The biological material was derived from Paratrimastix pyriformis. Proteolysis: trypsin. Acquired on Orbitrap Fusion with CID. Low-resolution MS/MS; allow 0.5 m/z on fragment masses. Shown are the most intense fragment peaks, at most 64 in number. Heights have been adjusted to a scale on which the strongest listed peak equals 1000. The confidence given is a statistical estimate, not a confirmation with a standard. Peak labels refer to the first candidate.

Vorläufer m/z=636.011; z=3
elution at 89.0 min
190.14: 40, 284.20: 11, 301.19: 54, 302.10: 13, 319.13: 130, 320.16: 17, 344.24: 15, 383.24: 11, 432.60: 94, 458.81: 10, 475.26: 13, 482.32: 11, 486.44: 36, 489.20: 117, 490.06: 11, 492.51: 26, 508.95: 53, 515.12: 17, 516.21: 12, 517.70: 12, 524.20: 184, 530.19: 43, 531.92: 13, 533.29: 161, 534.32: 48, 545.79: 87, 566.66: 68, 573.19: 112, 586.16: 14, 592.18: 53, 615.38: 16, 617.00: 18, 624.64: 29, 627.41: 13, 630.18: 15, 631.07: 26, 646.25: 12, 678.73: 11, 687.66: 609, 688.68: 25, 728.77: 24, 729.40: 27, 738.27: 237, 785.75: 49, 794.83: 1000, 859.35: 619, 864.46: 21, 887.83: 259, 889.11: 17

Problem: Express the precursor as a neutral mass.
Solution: Multiplying (m/z − 1.00728) by 3 gives a neutral mass of 1905.011 Da.

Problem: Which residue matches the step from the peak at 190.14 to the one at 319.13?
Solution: A residue mass of 129.04, that of glutamate (E), matches the observed gap of 128.99.

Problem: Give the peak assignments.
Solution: y2 190.14, y3-18 301.19, y3 319.13, b5^2 508.95, y5 533.29, y5 M+1 534.32, b6^2 566.66, y9^2 624.64, b7^2 631.07, b8^2 687.66, b9^2 738.27, b10^2 794.83, b11^2 859.35, b12^2 887.83

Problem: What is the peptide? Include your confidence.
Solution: [TMT6plex]-SENVK[TMT6plex]DEITIEGN (99%)

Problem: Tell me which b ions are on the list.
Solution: b5, b6, b7, b8, b9, b10, b11 and b12.

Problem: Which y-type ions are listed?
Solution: y2, y3, y5 and y9.

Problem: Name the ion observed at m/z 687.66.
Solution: mz=687.66; ion=b8^2; description=the first 8 residues (SENVKDEI), charge 2+